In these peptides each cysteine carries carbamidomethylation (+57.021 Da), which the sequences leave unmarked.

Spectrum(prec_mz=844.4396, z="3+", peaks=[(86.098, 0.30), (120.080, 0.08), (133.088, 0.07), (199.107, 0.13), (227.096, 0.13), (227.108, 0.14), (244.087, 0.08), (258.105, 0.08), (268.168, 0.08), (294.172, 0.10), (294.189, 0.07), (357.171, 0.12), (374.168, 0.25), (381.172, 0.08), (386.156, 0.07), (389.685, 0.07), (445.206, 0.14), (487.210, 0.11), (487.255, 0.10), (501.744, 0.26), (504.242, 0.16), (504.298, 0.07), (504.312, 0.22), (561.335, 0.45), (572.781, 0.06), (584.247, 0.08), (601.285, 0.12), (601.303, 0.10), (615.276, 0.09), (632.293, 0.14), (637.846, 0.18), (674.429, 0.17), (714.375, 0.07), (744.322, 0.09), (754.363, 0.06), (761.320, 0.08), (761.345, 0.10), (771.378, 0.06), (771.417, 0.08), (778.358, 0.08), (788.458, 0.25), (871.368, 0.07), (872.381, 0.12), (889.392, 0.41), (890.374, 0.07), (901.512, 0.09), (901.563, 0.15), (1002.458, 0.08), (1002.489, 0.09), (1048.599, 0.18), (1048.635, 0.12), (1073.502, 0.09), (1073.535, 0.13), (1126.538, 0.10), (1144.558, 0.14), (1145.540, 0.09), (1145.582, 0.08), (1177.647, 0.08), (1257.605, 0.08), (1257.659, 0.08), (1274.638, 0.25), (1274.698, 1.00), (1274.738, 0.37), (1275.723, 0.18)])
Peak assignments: 86.10 -> imm L/I; 120.08 -> imm F; 244.09 -> b2; 258.11 -> int(QE); 357.17 -> b3; 374.17 -> int(PEF); 487.21 -> b4-NH3; 487.26 -> int(IPEF); 504.24 -> b4; 504.31 -> y4; 561.34 -> y5; 615.28 -> b5-NH3; 632.29 -> b5; 637.85 -> y11(2+); 674.43 -> y6; 714.38 -> int(PEFLNI); 744.32 -> b6-NH3; 761.35 -> b6; 788.46 -> y7; 872.38 -> b7-NH3; 889.39 -> b7; 901.56 -> y8; 1002.49 -> b8; 1048.64 -> y9; 1073.54 -> b9; 1126.54 -> b10-H2O; 1144.56 -> b10; 1177.65 -> y10; 1257.66 -> b11; 1274.70 -> y11
Ranking: {"QDIFQEQLAAIPEFLNIGPLFK": 0.99}
Modified residues: none | Theoretical neutral mass: 2530.3472 Da | Bonds covered: 17 of 21 | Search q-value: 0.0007 | Source protein: Coatomer subunit gamma-2 (COPG2, Q9UBF2) | Protein positions: 608-629 | Organism: Homo sapiens | Order not fixed by the main ion series: Q1-D2, P19-K22

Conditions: Sample: Homo sapiens. Experimental condition: strain: 201B7 induced pluripotent stem cell line (passage 32); material: cell lysate tryptic digest. Protein digestion was performed with trypsin. The instrument was TripleTOF 5600.